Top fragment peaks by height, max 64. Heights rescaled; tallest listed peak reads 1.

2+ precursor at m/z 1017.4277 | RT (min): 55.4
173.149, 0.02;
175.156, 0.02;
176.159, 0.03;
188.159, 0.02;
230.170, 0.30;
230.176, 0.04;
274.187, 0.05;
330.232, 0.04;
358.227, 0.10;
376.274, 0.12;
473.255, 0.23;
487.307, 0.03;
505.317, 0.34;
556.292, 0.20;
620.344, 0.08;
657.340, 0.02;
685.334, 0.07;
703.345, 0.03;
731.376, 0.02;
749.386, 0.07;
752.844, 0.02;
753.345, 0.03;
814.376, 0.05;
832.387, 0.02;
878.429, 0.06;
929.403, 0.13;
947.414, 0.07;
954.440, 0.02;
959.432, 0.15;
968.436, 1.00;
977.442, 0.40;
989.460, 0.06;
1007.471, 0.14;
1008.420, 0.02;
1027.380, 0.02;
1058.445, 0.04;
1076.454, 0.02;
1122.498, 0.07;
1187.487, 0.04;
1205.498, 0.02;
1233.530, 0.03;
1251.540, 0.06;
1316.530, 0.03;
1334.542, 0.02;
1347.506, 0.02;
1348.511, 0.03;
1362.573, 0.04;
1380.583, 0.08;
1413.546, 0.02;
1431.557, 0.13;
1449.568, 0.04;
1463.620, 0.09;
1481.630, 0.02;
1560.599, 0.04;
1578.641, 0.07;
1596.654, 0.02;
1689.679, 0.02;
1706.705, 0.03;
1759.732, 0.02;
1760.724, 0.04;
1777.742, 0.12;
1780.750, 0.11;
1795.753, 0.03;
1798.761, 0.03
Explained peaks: 376.27 [y1 +K(+229.16)]; 505.32 [y2 +E]; 620.34 [y3 +D]; 749.39 [y4 +E]; 878.43 [y5 +E]; 1007.47 [y6 +E]; 1122.50 [y7 +D]; 1251.54 [y8 +E]; 1380.58 [y9 +E]; 358.23 [b1 +(+229.16)-Q]; 473.26 [b2 +D]; 1027.38 [b6]; 487.31 [y2-H2O]; 731.38 [y4-H2O]; 989.46 [y6-H2O]; 1233.53 [y8-H2O]; 1362.57 [y9-H2O]; 1463.62 [y10-H3PO4]; 1578.64 [y11-H3PO4]; 556.29 [b3-H3PO4]; 685.33 [b4-H3PO4]; 814.38 [b5-H3PO4]; 929.40 [b6-H3PO4]; 1058.45 [b7-H3PO4]; 1187.49 [b8-H3PO4]; 1316.53 [b9-H3PO4]; 1431.56 [b10-H3PO4]; 1560.60 [b11-H3PO4]; 330.23 [a1]; 968.44 [parent-H3PO4^2]; 1008.42 [parent-H2O^2]; 230.17 [cleaved tag]
Call: (+229.16)-QDT(+79.97)EEDEEEDEK(+229.16)
ID confidence: high, 99%
Theoretical neutral mass: 2032.8404 Da
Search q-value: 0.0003
Protein: Nuclear migration protein nudC (NUDC, Q9Y266)
Position in protein: 143-154
Organism: Homo sapiens
Stretches of unproven order: none

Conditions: The biological material was derived from Homo sapiens. Sample details: material: cells; medium: IMDM with GlutaMAX and 10% fetal bovine serum; extract: pSer/pThr phosphopeptides (Ti4+-IMAC). The proteins underwent trypsin digestion. Fragmentation by HCD; spectra measured on Q Exactive Plus.